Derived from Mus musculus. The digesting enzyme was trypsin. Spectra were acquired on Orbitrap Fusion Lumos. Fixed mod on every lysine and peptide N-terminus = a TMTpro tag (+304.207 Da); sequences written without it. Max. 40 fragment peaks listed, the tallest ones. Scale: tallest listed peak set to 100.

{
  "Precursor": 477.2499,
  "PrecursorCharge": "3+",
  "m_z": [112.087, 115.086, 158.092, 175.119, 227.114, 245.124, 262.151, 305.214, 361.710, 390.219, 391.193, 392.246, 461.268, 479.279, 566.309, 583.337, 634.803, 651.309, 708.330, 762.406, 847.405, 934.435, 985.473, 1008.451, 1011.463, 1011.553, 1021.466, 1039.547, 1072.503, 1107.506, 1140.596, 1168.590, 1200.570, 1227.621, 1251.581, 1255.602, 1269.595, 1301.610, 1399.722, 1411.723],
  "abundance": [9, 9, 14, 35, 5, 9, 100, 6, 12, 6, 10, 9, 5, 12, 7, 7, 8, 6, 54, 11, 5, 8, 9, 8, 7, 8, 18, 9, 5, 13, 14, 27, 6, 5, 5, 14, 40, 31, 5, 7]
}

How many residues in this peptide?
The peptide has 10 residues.

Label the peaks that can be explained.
[(175.12, "y1"), (262.15, "y2"), (391.19, "y3"), (651.31, "y5"), (708.33, "y6"), (392.25, "b1"), (479.28, "b2"), (566.31, "b3"), (361.71, "b4 2+"), (390.22, "b5 2+"), (1039.55, "b7"), (1168.59, "b8"), (158.09, "y1-NH3"), (245.12, "y2-NH3"), (847.41, "y7-NH3"), (934.44, "y8-NH3"), (1021.47, "y9-NH3"), (461.27, "b2-H2O"), (762.41, "b5-NH3"), (1011.55, "a7"), (1140.60, "a8"), (112.09, "imm R-NH3"), (305.21, "tag ion")]

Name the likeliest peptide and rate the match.
SSSRGPYESR
Posterior probability: 99%

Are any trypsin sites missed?
The chain stayed uncut after R4, which makes 1.

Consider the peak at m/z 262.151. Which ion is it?
m/z 262.151, ion y2, the last 2 residues (SR), charge 1+.

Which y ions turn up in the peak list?
y1, y2, y3, y5 and y6.